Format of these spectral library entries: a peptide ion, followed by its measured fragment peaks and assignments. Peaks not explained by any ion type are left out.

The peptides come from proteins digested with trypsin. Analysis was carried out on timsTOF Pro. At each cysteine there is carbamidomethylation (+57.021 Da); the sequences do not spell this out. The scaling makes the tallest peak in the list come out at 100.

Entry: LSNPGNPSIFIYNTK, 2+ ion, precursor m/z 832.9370
315.170 10.9 <b3+>
362.210 7.0 <y3+>
383.170 6.9 <internal NPGN>
525.270 23.3 <y4+>
583.285 26.0 <b6+>
598.819 4.3 <y10++>
638.347 4.5 <y5+>
667.354 7.0 <y12-NH3++>
785.420 18.8 <y6+>
824.436 7.2 <p-NH3++>
1082.593 81.6 <y9+>
1350.710 83.3 <y12+>
1351.724 5.4 <y12+ 13C>
1464.750 41.5 <y13+>
1664.865 100.0 <p+>
Certainty: 0.99

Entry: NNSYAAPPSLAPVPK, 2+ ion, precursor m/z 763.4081
229.095 7.2 <b2+>
244.169 4.9 <y2+>
298.117 9.6 <b3-H2O+>
316.127 7.6 <b3+>
440.290 5.7 <y4+>
461.178 14.7 <b4-H2O+>
462.166 6.2 <b4-NH3+>
466.268 5.0 <internal PPSLA>
479.190 5.3 <b4+>
511.323 4.1 <y5+>
522.231 3.7 <a5+>
532.219 6.8 <b5-H2O+>
533.199 7.3 <b5-NH3+>
550.226 15.6 <b5+>
603.253 4.8 <b6-H2O+>
604.239 19.5 <b6-NH3+>
621.263 13.2 <b6+>
754.881 5.8 <p-NH3++>
808.498 5.5 <y8+>
905.546 100.0 <y9+>
976.585 24.2 <y10+>
1047.626 22.8 <y11+>
Certainty: 0.99

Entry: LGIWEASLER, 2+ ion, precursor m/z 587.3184
417.247 6.1 <y3+>
437.210 5.8 <y7-NH3++>
445.719 4.3 <y7++>
486.269 5.0 <y4-H2O+>
504.277 12.6 <y4+>
575.312 66.7 <y5+>
581.308 7.2 <b5-H2O+>
599.317 10.1 <b5+>
686.349 14.3 <y6-H2O+>
704.357 100.0 <y6+>
872.423 4.1 <y7-H2O+>
890.439 98.7 <y7+>
1003.528 7.1 <y8+>
1060.548 17.6 <y9+>
Certainty: 0.99

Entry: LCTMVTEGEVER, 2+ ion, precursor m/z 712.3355
246.131 3.0 <a2+>
274.125 11.5 <b2+>
357.162 4.9 <b3-H2O+>
375.176 6.0 <b3+>
393.130 5.2 <internal CTM>
403.228 3.0 <y3+>
488.199 8.6 <b4-H2O+>
492.196 6.4 <internal CTMV>
506.211 10.1 <b4+>
566.771 2.8 <y10-H2O++>
575.774 3.3 <y10++>
577.282 3.1 <a5+>
589.294 16.5 <y5+>
605.278 6.3 <b5+>
655.792 4.8 <y11++>
703.323 7.2 <p-H2O++>
706.325 3.2 <b6+>
718.341 11.4 <y6+>
819.388 100.0 <y7+>
901.433 3.1 <y8-NH3+>
918.457 55.1 <y8+>
1049.500 35.3 <y9+>
1150.548 79.3 <y10+>
1292.569 4.8 <y11-H2O+>
1310.580 12.1 <y11+>
1423.668 11.3 <p+>
Certainty: 0.99

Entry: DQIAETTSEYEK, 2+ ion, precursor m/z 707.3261
244.097 48.2 <b2+>
357.181 14.1 <b3+>
428.215 28.8 <b4+>
439.222 22.8 <y3+>
557.256 6.6 <b5+>
568.266 11.3 <y4+>
698.827 11.8 <p-NH3++>
756.341 31.8 <y6+>
857.391 72.5 <y7+>
986.439 59.2 <y8+>
1057.475 100.0 <y9+>
1170.554 38.5 <y10+>
Certainty: 0.99

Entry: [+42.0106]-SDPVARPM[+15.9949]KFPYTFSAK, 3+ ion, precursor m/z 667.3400
553.294 12.3 <y5+>
661.665 3.8 <p-NH3+++>
716.364 5.8 <y6+>
813.414 60.1 <y7+>
821.427 4.7 <y14-NH3++>
878.474 24.7 <y15++>
878.968 29.9 <y15++ 13C>
960.487 13.2 <y8+>
1187.593 17.6 <b10+>
1488.756 4.5 <y12+>
1559.810 32.9 <y13+>
1658.883 36.7 <y14+>
1691.943 38.0 <y15-CH4SO+>
1737.915 6.6 <y15-H2O+>
1755.932 100.0 <y15+>
1870.949 22.5 <y16+>
Certainty: 0.99